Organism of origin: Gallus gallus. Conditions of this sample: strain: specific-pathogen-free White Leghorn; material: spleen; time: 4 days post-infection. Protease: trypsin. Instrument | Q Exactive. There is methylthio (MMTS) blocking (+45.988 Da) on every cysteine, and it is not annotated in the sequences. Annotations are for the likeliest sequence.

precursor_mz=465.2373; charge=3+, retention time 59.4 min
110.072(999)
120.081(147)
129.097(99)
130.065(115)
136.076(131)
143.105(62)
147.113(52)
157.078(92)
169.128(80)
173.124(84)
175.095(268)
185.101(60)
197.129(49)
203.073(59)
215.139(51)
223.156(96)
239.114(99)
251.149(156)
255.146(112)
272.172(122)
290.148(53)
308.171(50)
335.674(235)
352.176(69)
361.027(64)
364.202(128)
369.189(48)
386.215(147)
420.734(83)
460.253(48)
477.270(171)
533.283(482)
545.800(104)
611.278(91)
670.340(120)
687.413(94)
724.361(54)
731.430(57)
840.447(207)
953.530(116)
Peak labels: y2 +PR 272.172; y3 +N 386.215; y4 +F 533.283; y5 +H 670.340; y5^2 335.674; y7 +GL 840.447; y8 +L 953.530; y8^2 477.270; y9^2 +H 545.800; y9^3 364.202; b6 611.278; b7 +L 724.361; y2-NH3 255.146; y3-NH3 369.189; y3-NH3^2 185.101; internal HL-CO 223.156; internal TH 239.114; internal HL 251.149; internal HLG 308.171; Imm-H 110.072; Imm-F 120.081
Peptide call: DSTHLGLHFNPR (99%)
PTMs: none; Theoretical neutral mass: 1392.6898 Da; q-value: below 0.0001; Order not fixed by the main ion series: D1-T3, P11-R12